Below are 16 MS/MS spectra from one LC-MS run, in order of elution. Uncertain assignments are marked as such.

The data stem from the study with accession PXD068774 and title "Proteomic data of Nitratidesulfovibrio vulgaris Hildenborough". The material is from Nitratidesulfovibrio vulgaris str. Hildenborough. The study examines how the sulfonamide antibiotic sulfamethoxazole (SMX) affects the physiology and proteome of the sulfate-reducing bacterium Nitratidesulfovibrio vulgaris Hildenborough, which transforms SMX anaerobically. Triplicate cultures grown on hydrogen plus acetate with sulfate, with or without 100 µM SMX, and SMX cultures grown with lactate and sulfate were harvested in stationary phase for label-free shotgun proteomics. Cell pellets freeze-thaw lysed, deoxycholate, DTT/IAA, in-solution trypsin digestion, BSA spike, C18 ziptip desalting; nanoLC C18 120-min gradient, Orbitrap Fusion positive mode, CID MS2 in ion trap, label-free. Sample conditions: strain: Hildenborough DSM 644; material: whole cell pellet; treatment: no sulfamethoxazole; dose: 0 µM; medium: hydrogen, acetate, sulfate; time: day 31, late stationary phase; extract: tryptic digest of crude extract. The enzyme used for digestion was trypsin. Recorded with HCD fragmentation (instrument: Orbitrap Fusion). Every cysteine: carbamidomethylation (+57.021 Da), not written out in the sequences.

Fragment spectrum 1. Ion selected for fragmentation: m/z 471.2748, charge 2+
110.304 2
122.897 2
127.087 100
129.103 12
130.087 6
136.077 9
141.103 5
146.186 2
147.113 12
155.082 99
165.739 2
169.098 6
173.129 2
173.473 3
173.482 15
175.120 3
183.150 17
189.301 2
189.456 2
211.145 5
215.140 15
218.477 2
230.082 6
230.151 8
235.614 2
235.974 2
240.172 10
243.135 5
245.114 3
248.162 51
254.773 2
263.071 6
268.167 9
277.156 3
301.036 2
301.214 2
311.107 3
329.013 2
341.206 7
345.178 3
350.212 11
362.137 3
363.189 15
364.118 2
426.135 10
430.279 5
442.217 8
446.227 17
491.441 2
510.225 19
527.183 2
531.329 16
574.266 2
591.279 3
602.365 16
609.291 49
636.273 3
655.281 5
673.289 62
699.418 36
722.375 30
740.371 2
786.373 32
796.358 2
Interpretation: IEPATAIAR
Confidence: 0.90
Calculated mass: 940.5342 Da | Bonds covered: 5 of 8 | Stretches of unproven order: I1-E2, A6-A8
Explained peaks: 175.120: y1+, 215.140: a2+, 243.135: b2+, 341.206: y7-H2O++, 350.212: y7++, 430.279: y4+, 531.329: y5+, 602.365: y6+, 699.418: y7+
Probable co-eluting peptide: GPIYM(+15.99)DTK, 2+, precursor 470.73. Ions: 147.113: y1+, 155.082: b2+, 248.162: y2+, 268.167: b3+, 363.189: y3+, 510.225: y4+, 673.289: y5+, 786.373: y6+

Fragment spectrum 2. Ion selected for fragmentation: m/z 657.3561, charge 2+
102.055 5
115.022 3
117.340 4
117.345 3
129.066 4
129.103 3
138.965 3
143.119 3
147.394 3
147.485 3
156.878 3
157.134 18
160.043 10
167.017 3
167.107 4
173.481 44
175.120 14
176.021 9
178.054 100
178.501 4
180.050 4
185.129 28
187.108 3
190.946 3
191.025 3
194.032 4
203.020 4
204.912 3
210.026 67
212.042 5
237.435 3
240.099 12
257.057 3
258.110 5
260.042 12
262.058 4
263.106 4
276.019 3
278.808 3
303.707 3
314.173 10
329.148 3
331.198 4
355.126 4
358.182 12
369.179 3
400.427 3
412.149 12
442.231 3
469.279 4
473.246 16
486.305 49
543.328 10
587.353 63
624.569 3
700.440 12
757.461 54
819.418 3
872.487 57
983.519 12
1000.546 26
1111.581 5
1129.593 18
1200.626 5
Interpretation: LAEQDGITPTLR
Confidence: 0.99
Calculated mass: 1312.6987 Da | Bonds covered: 9 of 11 | Stretches of unproven order: P9-L11
Explained peaks: 102.055: imm. E, 157.134: a2+, 175.120: y1+, 185.129: b2+, 240.099: internal EQ-H2O, 258.110: internal EQ, 314.173: b3+, 329.148: internal AEQ, 442.231: b4+, 469.279: y4-NH3+, 486.305: y4+, 587.353: y5+, 700.440: y6+, 757.461: y7+, 872.487: y8+, 983.519: y9-NH3+, 1000.546: y9+, 1111.581: y10-H2O+, 1129.593: y10+, 1200.626: y11+

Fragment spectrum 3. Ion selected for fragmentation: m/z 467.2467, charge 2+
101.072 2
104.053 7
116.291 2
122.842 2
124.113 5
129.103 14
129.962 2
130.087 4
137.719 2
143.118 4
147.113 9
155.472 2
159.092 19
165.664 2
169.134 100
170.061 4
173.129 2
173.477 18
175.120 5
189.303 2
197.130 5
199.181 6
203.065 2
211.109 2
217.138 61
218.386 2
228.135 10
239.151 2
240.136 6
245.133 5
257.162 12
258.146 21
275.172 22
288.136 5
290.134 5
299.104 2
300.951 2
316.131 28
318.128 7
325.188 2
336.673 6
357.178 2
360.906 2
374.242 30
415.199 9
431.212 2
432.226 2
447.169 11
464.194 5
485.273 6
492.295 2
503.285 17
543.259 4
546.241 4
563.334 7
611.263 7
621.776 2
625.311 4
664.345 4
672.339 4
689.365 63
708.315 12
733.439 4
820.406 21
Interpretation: LMWEVQK
Confidence: 0.99
Calculated mass: 932.4790 Da | Bonds covered: 6 of 6 | Stretches of unproven order: none
Explained peaks: 101.072: imm. Q, 104.053: imm. M, 129.103: y1-H2O+, 130.087: y1-NH3+, 147.113: y1+, 159.092: imm. W, 217.138: a2+, 228.135: internal VQ, 245.133: b2+, 257.162: y2-H2O+, 258.146: y2-NH3+, 275.172: y2+, 288.136: internal WE-CO, 290.134: internal MW-CO, 316.131: internal WE, 318.128: internal MW, 336.673: y5-NH3++, 357.178: internal EVQ, 374.242: y3+, 415.199: internal WEV, 431.212: b3+, 447.169: internal MWE, 485.273: y4-H2O+, 503.285: y4+, 543.259: internal WEVQ, 546.241: internal MWEV, 672.339: y5-NH3+, 689.365: y5+, 820.406: y6+

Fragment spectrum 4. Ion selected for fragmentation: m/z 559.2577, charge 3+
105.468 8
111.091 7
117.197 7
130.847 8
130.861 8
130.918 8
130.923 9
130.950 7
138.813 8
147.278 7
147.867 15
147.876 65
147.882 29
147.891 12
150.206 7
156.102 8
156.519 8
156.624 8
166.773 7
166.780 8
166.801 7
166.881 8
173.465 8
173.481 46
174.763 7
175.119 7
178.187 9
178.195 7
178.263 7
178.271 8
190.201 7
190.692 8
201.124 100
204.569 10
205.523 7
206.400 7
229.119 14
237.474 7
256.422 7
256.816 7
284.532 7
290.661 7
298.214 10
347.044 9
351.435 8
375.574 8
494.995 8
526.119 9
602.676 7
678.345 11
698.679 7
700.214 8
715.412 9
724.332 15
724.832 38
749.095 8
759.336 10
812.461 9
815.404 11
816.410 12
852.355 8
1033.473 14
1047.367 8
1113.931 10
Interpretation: DIADDISMHESTVSR
Confidence: 0.90
Calculated mass: 1674.7519 Da | Bonds covered: 5 of 14 | Stretches of unproven order: D1-I2, A3-I6, S7-M8, E10-S14
Explained peaks: 175.119: y1+, 201.124: a2+, 229.119: b2+, 678.345: y6+, 724.332: y13++, 815.404: y7+, 1033.473: y9+

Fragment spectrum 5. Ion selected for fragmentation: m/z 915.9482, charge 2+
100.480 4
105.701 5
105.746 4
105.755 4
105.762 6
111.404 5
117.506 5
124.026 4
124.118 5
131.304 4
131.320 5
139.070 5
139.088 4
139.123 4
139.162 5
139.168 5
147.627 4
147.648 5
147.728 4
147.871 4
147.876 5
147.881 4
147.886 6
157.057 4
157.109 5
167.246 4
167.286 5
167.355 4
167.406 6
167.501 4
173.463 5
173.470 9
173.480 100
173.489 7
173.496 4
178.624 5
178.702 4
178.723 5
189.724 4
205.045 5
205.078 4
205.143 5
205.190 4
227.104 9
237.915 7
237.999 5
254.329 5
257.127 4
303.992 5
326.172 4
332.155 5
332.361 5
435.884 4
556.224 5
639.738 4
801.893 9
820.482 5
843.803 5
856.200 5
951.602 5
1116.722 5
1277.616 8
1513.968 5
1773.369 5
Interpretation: EVPEVDDGTVQIM(+15.99)GVAR
Confidence: 0.60
Explained peaks: 157.109: y1-H2O+, 326.172: b3+, 801.893: y15++, 1277.616: y12+

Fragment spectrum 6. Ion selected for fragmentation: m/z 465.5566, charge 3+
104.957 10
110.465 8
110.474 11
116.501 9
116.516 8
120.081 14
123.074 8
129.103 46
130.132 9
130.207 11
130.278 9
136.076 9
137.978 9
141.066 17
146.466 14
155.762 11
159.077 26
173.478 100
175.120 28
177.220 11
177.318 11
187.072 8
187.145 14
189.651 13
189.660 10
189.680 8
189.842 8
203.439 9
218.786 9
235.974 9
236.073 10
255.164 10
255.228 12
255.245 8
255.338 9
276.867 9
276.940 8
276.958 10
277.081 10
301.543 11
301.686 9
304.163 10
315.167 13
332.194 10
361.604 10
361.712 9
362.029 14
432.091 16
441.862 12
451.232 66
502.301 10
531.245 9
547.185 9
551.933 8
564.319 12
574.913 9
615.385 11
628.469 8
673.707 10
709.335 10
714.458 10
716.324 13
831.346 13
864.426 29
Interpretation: GETDKADNIFER
Confidence: 0.99
Calculated mass: 1393.6474 Da | Bonds covered: 6 of 11 | Stretches of unproven order: G1-E2, T3-K5, A6-N8
Explained peaks: 120.081: imm. F, 159.077: a2+, 175.120: y1+, 187.072: b2+, 304.163: y2+, 315.167: internal DKA, 451.232: y3+, 531.245: b5+, 564.319: y4+, 831.346: b8+, 864.426: y7+
Probable co-eluting peptide: ITVLGIQGK, 2+, precursor 464.79. Ions: 332.194: y3+, 502.301: y5+, 615.385: y6+, 714.458: y7+

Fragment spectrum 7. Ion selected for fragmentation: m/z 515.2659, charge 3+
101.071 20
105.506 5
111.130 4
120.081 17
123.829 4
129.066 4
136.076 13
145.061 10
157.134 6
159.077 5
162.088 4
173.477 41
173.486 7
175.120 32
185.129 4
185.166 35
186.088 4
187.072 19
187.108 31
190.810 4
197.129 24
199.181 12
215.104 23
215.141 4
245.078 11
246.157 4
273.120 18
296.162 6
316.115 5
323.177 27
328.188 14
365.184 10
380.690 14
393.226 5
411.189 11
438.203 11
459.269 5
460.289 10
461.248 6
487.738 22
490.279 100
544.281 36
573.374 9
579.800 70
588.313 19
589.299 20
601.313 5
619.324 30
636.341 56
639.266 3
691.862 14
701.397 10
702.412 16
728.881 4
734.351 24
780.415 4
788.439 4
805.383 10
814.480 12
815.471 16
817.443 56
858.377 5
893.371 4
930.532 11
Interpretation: SGQLAIVDDQGRER
Confidence: 0.99
Calculated mass: 1542.7750 Da | Bonds covered: 10 of 13 | Stretches of unproven order: Q10-E13
Explained peaks: 101.071: imm. Q, 145.061: b2+, 175.120: y1+, 273.120: b3+, 323.177: y5++, 380.690: y6++, 438.203: y7++, 487.738: y8++, 544.281: y9++, 579.800: y10++, 636.341: y11++, 691.862: y12-NH3++, 728.881: y13++, 858.377: y7-NH3+
Probable co-eluting peptide: VLDELTLAR, 2+, precursor 515.30. Ions: 246.157: y2+, 328.188: b3+, 460.289: y4+, 573.374: y5+, 817.443: y7+, 930.532: y8+

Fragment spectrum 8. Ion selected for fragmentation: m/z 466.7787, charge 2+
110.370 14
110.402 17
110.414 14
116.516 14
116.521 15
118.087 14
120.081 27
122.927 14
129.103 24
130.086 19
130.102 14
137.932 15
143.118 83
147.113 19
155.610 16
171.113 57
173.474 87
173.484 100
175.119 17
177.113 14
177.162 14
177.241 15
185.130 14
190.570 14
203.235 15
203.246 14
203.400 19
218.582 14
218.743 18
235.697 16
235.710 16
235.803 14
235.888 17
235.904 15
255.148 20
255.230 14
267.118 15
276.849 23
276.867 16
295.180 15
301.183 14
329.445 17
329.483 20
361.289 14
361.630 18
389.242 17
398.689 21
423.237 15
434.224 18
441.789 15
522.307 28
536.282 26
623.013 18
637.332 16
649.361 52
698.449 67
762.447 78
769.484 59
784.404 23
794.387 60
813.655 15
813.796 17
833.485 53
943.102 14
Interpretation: VALLM(+15.99)IEK
Confidence: 0.99
Calculated mass: 931.5412 Da | Bonds covered: 6 of 7 | Stretches of unproven order: I6-E7
Explained peaks: 129.103: y1-H2O+, 130.086: y1-NH3+, 143.118: a2+, 147.113: y1+, 171.113: b2+, 389.242: y3+, 536.282: y4+, 649.361: y5+, 698.449: y6-CH4SO+, 762.447: y6+, 769.484: y7-CH4SO+, 833.485: y7+

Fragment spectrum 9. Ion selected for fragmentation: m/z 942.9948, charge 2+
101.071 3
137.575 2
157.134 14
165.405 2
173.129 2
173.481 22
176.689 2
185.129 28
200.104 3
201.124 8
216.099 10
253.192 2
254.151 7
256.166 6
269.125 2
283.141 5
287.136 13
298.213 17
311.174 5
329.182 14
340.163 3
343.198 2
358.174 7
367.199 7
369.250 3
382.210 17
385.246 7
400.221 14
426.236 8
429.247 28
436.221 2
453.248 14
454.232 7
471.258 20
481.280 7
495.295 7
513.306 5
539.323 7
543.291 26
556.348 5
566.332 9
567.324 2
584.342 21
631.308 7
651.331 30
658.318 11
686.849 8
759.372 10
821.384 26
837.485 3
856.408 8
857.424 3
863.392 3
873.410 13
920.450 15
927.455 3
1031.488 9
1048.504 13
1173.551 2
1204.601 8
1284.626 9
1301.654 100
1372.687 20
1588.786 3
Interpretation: AILSQAPGVQVYDNPGQK
Confidence: 0.99
Calculated mass: 1883.9741 Da | Bonds covered: 12 of 17 | Stretches of unproven order: A1-I2, G8-V9, P15-K18
Explained peaks: 101.071: imm. Q, 157.134: a2+, 173.129: internal LS-CO, 185.129: b2+, 200.104: internal QA, 201.124: internal LS, 216.099: internal SQ, 254.151: internal PGV, 269.125: internal NPG, 283.141: internal PGQ, 287.136: internal SQA, 298.213: b3+, 311.174: internal LSQ-H2O, 329.182: internal LSQ, 382.210: internal PGVQ, 385.246: b4+, 400.221: internal LSQA, 429.247: y4+, 481.280: internal PGVQV, 495.295: b5-H2O+, 513.306: b5+, 543.291: y5+, 556.348: a6+, 566.332: b6-H2O+, 584.342: b6+, 651.331: y12++, 658.318: y6+, 686.849: y13++, 821.384: y7+, 837.485: b9+, 920.450: y8+, 1031.488: y9-NH3+, 1048.504: y9+, 1204.601: y11+, 1284.626: y12-NH3+, 1301.654: y12+, 1372.687: y13+

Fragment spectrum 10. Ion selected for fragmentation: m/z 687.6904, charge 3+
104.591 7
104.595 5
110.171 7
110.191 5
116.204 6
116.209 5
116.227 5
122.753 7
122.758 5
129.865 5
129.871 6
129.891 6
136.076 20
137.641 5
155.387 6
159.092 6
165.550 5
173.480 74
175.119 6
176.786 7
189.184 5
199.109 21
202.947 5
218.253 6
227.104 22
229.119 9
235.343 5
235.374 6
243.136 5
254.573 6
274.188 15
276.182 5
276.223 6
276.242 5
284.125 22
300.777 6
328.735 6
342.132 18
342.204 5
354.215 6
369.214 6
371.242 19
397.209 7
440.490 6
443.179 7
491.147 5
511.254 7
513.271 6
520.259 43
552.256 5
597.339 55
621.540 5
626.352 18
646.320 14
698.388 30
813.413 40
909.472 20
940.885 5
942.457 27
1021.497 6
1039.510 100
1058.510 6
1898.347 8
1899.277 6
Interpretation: VEIGNLPDALPEDTPEPVR
Confidence: 0.99
Calculated mass: 2060.0426 Da | Bonds covered: 13 of 18 | Stretches of unproven order: V1-E2, G4-N5, P7-A9, P15-E16
Explained peaks: 175.119: y1+, 199.109: internal TP, 227.104: internal PE, 229.119: b2+, 243.136: internal EI, 274.188: y2+, 284.125: internal PDA, 342.132: internal PED, 342.204: b3+, 354.215: y3-NH3+, 371.242: y3+, 397.209: internal LPDA, 443.179: internal PEDT, 511.254: y9-H2O++, 513.271: b5+, 520.259: y9++, 597.339: y5+, 626.352: b6+, 698.388: y6+, 813.413: y7+, 909.472: b9+, 942.457: y8+, 1021.497: y9-H2O+, 1039.510: y9+

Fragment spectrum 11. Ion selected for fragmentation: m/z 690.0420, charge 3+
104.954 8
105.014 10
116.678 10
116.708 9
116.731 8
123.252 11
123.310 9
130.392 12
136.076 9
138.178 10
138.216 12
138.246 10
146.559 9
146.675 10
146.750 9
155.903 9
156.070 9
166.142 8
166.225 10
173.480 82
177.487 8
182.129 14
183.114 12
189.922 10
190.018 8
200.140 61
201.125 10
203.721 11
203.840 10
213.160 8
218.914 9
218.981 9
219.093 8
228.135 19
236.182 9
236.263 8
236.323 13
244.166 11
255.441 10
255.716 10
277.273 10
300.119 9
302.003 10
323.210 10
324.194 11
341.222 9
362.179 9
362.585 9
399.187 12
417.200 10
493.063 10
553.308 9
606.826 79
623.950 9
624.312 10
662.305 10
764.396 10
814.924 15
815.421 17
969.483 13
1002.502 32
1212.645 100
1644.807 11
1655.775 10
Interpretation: QVIVTDTVPLGDKLNACPK
Confidence: 0.90
Calculated mass: 2067.1034 Da | Bonds covered: 7 of 18 | Stretches of unproven order: Q1-V2, D6-V8, P9-L10, G11-C17, P18-K19
Explained peaks: 200.140: a2+, 228.135: b2+, 244.166: y2+, 323.210: b3-H2O+, 324.194: b3-NH3+, 341.222: b3+, 417.200: internal VTDT, 606.826: y11++, 764.396: y14++, 814.924: y15++, 815.421: y15++ M+1, 1002.502: y9+, 1212.645: y11+

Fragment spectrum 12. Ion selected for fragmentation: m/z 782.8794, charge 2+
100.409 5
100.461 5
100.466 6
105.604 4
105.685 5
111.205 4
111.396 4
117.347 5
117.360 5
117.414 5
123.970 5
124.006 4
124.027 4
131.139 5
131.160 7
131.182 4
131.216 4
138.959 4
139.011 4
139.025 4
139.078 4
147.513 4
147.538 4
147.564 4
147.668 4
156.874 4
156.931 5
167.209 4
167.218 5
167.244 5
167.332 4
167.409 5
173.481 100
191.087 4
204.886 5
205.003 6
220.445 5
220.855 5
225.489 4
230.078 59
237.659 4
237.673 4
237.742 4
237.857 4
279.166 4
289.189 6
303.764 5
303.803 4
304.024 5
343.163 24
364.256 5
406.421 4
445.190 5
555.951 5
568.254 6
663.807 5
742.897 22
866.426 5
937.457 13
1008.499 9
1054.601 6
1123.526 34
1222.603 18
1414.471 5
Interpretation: DNLVDAADDALYAAK
Confidence: 0.99
Calculated mass: 1563.7417 Da | Bonds covered: 7 of 14 | Stretches of unproven order: D1-N2, D8-Y12, A13-K15
Explained peaks: 230.078: b2+, 289.189: y3+, 343.163: b3+, 866.426: y8+, 937.457: y9+, 1008.499: y10+, 1123.526: y11+, 1222.603: y12+

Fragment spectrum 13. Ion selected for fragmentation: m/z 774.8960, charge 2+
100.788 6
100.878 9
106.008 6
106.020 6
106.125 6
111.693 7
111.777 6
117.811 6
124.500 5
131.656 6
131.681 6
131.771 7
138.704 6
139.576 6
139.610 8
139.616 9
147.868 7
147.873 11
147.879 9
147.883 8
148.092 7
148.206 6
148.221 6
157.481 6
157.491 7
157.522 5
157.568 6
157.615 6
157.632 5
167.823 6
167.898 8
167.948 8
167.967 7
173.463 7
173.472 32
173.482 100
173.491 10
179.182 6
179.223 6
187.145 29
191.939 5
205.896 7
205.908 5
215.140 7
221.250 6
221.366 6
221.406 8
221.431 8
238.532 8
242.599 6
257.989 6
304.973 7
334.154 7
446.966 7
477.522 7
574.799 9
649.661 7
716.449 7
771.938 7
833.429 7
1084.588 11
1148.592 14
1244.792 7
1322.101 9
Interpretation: TLADPFAGQLNM(+15.99)VR
Confidence: 0.60
Explained peaks: 187.145: a2+, 215.140: b2+, 574.799: y10++, 833.429: y7+, 1084.588: y10-CH4SO+, 1148.592: y10+

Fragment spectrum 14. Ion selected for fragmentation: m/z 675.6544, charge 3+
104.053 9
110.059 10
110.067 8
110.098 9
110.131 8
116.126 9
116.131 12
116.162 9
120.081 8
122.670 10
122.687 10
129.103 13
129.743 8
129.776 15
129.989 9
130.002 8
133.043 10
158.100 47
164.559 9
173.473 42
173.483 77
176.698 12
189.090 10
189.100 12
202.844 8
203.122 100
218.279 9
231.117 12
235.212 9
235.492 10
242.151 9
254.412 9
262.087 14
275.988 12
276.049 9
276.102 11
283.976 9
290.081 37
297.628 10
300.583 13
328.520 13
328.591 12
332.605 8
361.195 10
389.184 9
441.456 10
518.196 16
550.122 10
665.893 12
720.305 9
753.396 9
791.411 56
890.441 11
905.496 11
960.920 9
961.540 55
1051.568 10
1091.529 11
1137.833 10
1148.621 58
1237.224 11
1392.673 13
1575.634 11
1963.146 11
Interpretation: MVCELDEPFILCNEKK
Confidence: 0.90
Calculated mass: 2023.9417 Da | Bonds covered: 6 of 15 | Stretches of unproven order: M1-V2, C3-E4, D6-E7, F9-I10, L11-K16
Explained peaks: 104.053: imm. M, 120.081: imm. F, 129.103: y1-H2O+, 133.043: imm. C(cam), 203.122: a2+, 231.117: b2+, 518.196: internal CELD, 753.396: y12++, 791.411: y6+, 1051.568: y8+, 1148.621: y9+, 1392.673: y11+

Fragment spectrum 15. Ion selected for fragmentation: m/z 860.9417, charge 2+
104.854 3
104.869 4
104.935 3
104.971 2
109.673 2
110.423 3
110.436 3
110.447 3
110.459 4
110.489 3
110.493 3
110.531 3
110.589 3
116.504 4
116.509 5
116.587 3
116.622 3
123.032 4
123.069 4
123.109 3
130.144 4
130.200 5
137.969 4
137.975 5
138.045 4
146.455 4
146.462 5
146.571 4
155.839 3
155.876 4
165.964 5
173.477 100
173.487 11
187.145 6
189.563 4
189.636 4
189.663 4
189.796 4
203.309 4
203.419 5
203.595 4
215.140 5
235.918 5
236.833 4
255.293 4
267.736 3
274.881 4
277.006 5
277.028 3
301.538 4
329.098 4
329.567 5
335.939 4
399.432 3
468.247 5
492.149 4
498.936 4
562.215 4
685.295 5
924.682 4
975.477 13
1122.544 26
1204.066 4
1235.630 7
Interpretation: TLAEALFDTEENIVR
Confidence: 0.90
Calculated mass: 1719.8679 Da | Bonds covered: 4 of 14 | Stretches of unproven order: T1-L2, A3-A5, D8-R15
Explained peaks: 187.145: a2+, 215.140: b2+, 468.247: b5-H2O+, 975.477: y8+, 1122.544: y9+, 1235.630: y10+

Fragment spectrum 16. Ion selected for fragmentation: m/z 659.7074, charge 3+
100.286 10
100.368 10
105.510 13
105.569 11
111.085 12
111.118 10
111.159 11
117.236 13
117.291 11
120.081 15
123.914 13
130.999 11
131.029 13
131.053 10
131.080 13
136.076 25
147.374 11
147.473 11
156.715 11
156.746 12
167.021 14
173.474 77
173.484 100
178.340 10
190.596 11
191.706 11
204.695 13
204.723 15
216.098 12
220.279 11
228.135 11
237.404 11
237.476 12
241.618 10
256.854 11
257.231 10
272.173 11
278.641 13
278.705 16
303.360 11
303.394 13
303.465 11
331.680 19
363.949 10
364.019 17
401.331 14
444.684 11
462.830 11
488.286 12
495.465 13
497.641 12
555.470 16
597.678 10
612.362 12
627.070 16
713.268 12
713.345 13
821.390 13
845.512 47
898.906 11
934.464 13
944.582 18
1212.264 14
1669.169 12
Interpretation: INFADPYIVVGQTVLLSK
Confidence: 0.90
Calculated mass: 1976.0983 Da | Bonds covered: 5 of 17 | Stretches of unproven order: I1-N2, F3-Y7, G11-K18
Explained peaks: 120.081: imm. F, 136.076: imm. Y, 228.135: b2+, 821.390: b7+, 845.512: y8+, 934.464: b8+, 944.582: y9+